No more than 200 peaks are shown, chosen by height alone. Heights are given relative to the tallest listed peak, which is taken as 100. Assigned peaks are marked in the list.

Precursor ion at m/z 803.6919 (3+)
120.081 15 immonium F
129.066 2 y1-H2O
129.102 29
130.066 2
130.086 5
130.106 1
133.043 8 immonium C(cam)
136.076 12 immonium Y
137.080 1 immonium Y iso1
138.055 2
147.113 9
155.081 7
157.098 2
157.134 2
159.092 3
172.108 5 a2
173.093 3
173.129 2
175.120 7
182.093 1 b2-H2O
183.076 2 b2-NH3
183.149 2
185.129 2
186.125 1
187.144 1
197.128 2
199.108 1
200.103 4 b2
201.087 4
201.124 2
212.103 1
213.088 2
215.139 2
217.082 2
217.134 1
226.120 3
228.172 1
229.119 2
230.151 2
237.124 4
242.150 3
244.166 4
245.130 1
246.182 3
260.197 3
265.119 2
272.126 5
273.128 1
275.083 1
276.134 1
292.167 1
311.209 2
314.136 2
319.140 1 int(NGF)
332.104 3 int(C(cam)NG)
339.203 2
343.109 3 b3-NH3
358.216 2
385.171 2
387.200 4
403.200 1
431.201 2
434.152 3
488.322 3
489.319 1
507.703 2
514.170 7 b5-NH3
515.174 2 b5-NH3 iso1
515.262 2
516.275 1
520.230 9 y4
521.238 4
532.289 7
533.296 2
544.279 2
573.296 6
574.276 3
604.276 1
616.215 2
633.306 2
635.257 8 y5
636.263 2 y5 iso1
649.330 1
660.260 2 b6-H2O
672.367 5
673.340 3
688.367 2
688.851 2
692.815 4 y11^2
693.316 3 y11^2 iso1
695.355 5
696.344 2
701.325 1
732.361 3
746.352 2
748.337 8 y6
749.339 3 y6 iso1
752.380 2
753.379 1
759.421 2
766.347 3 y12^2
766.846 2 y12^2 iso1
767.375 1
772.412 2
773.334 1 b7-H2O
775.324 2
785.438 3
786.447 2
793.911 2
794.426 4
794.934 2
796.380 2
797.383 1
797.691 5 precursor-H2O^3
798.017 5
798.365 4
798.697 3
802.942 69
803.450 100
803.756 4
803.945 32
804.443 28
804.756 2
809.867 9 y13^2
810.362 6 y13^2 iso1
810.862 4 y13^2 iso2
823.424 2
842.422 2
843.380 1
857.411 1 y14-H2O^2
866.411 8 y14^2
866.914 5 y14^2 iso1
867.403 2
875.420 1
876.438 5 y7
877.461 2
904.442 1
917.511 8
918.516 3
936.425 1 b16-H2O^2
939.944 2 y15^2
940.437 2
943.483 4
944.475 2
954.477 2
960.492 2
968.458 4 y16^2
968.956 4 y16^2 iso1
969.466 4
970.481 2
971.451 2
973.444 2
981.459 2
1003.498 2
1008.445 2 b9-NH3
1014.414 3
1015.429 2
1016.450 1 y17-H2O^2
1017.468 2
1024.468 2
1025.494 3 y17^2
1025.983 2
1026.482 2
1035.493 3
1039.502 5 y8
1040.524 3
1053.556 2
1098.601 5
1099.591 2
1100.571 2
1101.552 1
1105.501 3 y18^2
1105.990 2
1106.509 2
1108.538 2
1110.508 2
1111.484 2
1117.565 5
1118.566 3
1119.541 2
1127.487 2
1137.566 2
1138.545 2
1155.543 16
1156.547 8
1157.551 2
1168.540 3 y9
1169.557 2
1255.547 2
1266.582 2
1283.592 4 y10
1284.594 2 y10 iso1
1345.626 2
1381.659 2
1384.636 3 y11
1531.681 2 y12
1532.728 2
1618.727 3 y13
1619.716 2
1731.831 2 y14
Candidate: QAC(cam)NGFLSFTDEYKIDGC(cam)RQ
Match confidence: almost certain, 99%
Modifications: carbamidomethylation on C3 and carbamidomethylation on C18; Calculated mass: 2408.0525 Da; Precursor error: +0.6 ppm; Intensity explained: 24%; Cleavages seen: 15 of 19; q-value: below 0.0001; Protein: Complement C4B (Chido/Rodgers blood group) (LOC127366977, A0A8C4ES51); Protein positions: 1689-1708; Protein's organism: Dicentrarchus labrax; Neutral mass: 2408.054 Da

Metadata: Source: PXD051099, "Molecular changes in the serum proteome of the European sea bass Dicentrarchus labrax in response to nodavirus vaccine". Taxon: Dicentrarchus labrax. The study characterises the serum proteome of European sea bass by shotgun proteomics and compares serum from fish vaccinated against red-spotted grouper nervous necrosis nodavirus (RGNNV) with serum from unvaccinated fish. Conditions of this sample: material: blood serum. Proteins were digested with trypsin. What were the spectra measured on? Orbitrap Exploris 480.